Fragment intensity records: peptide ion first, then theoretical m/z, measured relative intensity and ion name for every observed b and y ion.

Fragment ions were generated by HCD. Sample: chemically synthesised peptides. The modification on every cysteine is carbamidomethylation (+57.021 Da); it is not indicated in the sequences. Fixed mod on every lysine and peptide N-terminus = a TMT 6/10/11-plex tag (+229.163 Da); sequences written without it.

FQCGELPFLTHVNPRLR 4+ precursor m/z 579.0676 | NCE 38
(175.119,9) (y1), (288.203,3) (y2), (377.239,10) (b1), (377.738,2) (y6^2+), (418.247,1) (y10^3+),
(446.267,10) (y7^2+), (450.598,11) (y11^3+), (496.791,22) (y8^2+), (505.297,18) (b2), (541.357,4) (y4),
(553.333,30) (y9^2+), (626.867,32) (y10^2+), (655.400,4) (y5), (665.328,8) (b3), (675.394,100) (y11^2+),
(722.349,18) (b4), (731.936,7) (y12^2+), (754.468,4) (y6), (796.457,1) (y13^2+), (824.968,2) (y14^2+),
(851.392,53) (b5), (891.527,2) (y7), (964.476,8) (b6), (992.575,2) (y8)

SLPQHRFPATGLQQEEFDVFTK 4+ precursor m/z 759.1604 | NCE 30
(376.276,44) (y1), (477.323,67) (y2), (554.981,11) (b13^3+), (597.667,22) (b14^3+), (624.392,100) (y3),
(632.362,11) (b9^2+), (640.681,33) (b15^3+), (682.885,11) (b10^2+), (683.695,33) (b16^3+), (711.396,33) (b11^2+),
(723.460,33) (y4), (767.938,44) (b12^2+), (771.060,67) (b18^3+), (831.968,67) (b13^2+), (838.487,33) (y5),
(895.997,33) (b14^2+), (960.518,22) (b15^2+), (985.556,22) (y6), (1025.039,33) (b16^2+), (1156.087,33) (b18^2+)

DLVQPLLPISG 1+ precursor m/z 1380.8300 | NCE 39
(345.197,86) (b1), (373.208,7) (y4), (458.281,100) (b2), (486.292,1) (y5), (557.350,84) (b3),
(685.408,82) (b4), (782.461,14) (b5), (895.545,13) (b6), (1008.629,2) (b7)

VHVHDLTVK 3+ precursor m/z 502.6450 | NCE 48
(233.652,5) (b2^2+), (329.239,77) (b1), (351.716,4) (b4^2+), (376.276,36) (y1), (409.230,13) (b5^2+),
(466.298,100) (b2), (475.344,16) (y2), (565.366,27) (b3), (576.392,13) (y3), (689.476,5) (y4),
(804.503,3) (y5), (817.452,1) (b5)

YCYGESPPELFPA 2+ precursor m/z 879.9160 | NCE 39
(187.108,100) (y2), (334.176,8) (y3), (393.234,12) (b1), (553.264,17) (b2), (716.328,16) (b3),
(770.408,2) (y7), (773.349,18) (b4), (902.392,46) (b5), (989.424,63) (b6), (1086.476,1) (b7),
(1312.572,15) (b9), (1425.656,6) (b10), (1572.724,1) (b11)

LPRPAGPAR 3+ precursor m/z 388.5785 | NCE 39
(172.108,5) (y3^2+), (175.119,100) (y1), (246.156,6) (y2), (284.664,8) (y6^2+), (298.708,15) (b3^2+),
(343.209,9) (y3), (343.254,100) (b1), (362.714,2) (y7^2+), (382.753,4) (b5^2+), (400.230,37) (y4),
(411.263,45) (b6^2+), (440.307,2) (b2), (459.790,5) (b7^2+), (471.267,37) (y5), (495.308,5) (b8^2+),
(568.320,82) (y6), (821.519,2) (b6)

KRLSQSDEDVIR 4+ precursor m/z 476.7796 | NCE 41
(175.119,100) (y1), (248.515,7) (b2^3+), (286.209,1) (b3^3+), (288.203,32) (y2), (294.218,3) (b1^2+),
(315.220,4) (b4^3+), (357.906,4) (b5^3+), (372.268,5) (b2^2+), (386.917,3) (b6^3+), (387.271,48) (y3),
(425.259,45) (b7^3+), (428.810,2) (b3^2+), (468.273,10) (b8^3+), (472.326,16) (b4^2+), (502.298,38) (y4),
(506.616,32) (b9^3+), (536.356,6) (b5^2+), (579.872,4) (b6^2+), (631.341,26) (y5), (637.385,27) (b7^2+),
(701.906,6) (b8^2+), (746.368,13) (y6), (759.420,41) (b9^2+), (833.400,10) (y7), (961.458,2) (y8),
(1048.491,2) (y9)

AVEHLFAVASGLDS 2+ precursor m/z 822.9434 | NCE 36
(221.077,4) (y2), (400.276,3) (b2), (478.214,1) (y5), (499.287,100) (b7^2+), (529.318,14) (b3),
(548.821,17) (b8^2+), (584.340,7) (b9^2+), (627.856,1) (b10^2+), (656.367,2) (b11^2+), (666.377,24) (b4),
(779.461,12) (b5), (926.530,6) (b6), (997.567,7) (b7), (1096.635,3) (b8), (1167.672,1) (b9)

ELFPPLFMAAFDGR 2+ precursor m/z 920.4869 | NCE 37
(175.119,9) (y1), (232.140,90) (y2), (347.167,3) (y3), (359.213,100) (b1), (472.297,99) (b2),
(494.236,4) (y4), (565.273,5) (y5), (611.308,8) (y11^2+), (619.365,80) (b3), (636.310,7) (y6),
(716.418,7) (b4), (767.350,8) (y7), (914.419,8) (y8), (926.555,13) (b6), (1027.503,4) (y9),
(1073.623,4) (b7), (1124.556,19) (y10), (1221.609,79) (y11), (1368.677,17) (y12), (1481.761,10) (y13)

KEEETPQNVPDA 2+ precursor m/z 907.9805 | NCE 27
(302.135,16) (y3), (401.203,2) (y4), (650.861,6) (b7^2+), (707.883,46) (b8^2+), (740.357,2) (y7),
(757.417,100) (b9^2+), (805.943,1) (b10^2+), (863.457,7) (b11^2+), (974.556,2) (b4), (1075.604,6) (b5),
(1300.715,1) (b7), (1414.758,2) (b8), (1513.826,4) (b9)